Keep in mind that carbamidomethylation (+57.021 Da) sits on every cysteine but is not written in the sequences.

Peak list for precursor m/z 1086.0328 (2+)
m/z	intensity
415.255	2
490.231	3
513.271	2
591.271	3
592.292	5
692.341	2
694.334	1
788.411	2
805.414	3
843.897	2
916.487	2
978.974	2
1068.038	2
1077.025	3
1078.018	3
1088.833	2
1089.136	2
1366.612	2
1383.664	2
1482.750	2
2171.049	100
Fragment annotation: 805.414: y7 | 490.231: y4 | 1077.025: parent-H2O++ | 1366.612: y12-NH3 | 788.411: b9 | 916.487: b10 | 978.974: y19++ | 1383.664: y12 | 692.341: y6 | 415.255: b4
Interpretation: LTLSASASGQSAYELTTSNNR
Certainty: fairly confident, 90%
Other candidates: -
Modified residues: none
Molecular formula: C89H147N27O36
Theoretical neutral mass: 2170.0502 Da
Cleavages seen: 7 of 20
Neutral mass: 2170.051 Da
Residues whose order the peaks leave open: L1-T2, L3-S4, A5-G9, S11-E14, S18-R21

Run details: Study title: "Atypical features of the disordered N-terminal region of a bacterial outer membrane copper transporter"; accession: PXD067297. The sample under study is from Caulobacter vibrioides NA1000. Recorded for this sample: strain: NA1000; medium: PYE. Protein cleavage by trypsin. The measurements were made on timsTOF Pro.